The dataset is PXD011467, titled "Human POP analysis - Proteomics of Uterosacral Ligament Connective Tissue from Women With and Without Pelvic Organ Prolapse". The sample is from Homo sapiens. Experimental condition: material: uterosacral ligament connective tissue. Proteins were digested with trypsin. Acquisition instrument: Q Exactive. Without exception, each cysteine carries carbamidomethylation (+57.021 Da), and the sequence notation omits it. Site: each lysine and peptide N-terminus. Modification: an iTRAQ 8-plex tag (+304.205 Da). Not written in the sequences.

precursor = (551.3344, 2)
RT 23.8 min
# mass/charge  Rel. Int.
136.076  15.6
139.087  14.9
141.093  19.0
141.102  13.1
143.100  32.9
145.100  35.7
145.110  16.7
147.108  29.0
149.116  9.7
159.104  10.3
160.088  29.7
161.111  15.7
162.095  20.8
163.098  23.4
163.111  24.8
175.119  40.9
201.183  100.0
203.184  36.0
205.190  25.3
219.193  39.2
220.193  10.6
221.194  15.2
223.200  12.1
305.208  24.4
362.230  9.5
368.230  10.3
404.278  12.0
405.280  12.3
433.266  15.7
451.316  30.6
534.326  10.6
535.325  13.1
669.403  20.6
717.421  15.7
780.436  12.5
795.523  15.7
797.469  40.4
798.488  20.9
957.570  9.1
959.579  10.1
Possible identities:
1. QGGLGPIR 90%
Modified residues: only the fixed ones
Theoretical neutral mass: 1100.6609 Da
Precursor error: -6.0 ppm
Bond coverage: 3 of 7
Source protein: Peroxiredoxin-4 (PRDX4, Q13162)
Residues: 166-173
Measured neutral mass: 1100.654 Da
Peak assignments:
175.119	y1
368.230	y3-NH3
405.280	a1
433.266	b1
669.403	y7
717.421	b5